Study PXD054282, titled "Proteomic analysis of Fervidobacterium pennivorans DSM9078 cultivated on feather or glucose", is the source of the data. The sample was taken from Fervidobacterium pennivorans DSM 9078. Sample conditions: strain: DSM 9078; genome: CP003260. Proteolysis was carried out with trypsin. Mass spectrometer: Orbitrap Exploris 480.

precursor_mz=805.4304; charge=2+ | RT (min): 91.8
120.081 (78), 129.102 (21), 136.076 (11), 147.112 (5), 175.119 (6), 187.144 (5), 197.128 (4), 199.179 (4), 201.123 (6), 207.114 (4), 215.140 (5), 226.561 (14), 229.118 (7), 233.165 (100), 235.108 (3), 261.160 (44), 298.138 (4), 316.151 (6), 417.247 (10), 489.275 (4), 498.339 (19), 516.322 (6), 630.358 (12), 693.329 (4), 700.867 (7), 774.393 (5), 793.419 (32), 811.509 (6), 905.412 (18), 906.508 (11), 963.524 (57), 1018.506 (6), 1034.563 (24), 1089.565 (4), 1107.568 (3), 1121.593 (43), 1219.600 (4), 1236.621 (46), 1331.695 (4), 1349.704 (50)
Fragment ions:
417.247: y3
630.358: y5
793.419: y6
906.508: y7
963.524: y8
1034.563: y9
1121.593: y10
1236.621: y11
261.160: b2
489.275: b4
1349.704: b12
1219.600: y11-NH3
1331.695: b12-H2O
233.165: a2
201.123: int LD-CO
229.118: int LD
298.138: int LDS-H2O
316.151: int LDS
120.081: imm(F)
136.076: imm(Y)
Match: FILDSAGLYNVRIE
Match probability: 0.99
Modified residues: none; Elemental formula: C74H116N18O22; Theoretical neutral mass: 1608.8512 Da; Mass error: -3.0 ppm; Matched intensity: 79%; Bond coverage: 10 of 13; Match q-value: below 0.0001; Stretches of unproven order: F1-I2, N10-V11, I13-E14